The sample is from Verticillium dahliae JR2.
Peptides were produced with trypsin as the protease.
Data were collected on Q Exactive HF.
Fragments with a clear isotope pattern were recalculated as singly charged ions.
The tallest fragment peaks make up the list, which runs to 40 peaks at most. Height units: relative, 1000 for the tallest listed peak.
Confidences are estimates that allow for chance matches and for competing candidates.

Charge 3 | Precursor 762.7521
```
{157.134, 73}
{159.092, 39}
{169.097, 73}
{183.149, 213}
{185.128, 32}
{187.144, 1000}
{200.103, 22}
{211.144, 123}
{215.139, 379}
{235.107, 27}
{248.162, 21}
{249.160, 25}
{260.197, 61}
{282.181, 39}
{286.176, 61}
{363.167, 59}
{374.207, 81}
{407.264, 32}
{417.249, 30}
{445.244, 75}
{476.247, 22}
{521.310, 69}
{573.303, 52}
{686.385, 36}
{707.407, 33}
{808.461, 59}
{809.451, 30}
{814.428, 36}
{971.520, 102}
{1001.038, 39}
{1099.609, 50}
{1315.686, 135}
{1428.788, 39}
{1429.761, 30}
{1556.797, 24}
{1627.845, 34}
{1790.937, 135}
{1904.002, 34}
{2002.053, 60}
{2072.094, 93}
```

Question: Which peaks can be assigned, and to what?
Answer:
260.197,y2
407.264,y3
521.310,y4
707.407,y6
808.461,y7
971.520,y8
1099.609,y9
1315.686,y11
1428.788,y12
1627.845,y14
814.428,y14++
1790.937,y15
1904.002,y16
1001.038,y17++
2072.094,y18
215.139,b2
286.176,b3
187.144,a2
157.134,int(IA-CO)
169.097,int(AP)
183.149,int(PI-CO)
185.128,int(IA)
200.103,int(AQ)
211.144,int(PI)
235.107,int(YA)
282.181,int(IAP)
363.167,int(YAQ)
374.207,int(PIY)
445.244,int(APIY)
476.247,int(IYAQ)
573.303,int(PIYAQ)
686.385,int(PIYAQL)

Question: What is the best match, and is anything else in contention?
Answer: TIAPIYAQLSEKYTSVNFLK - confident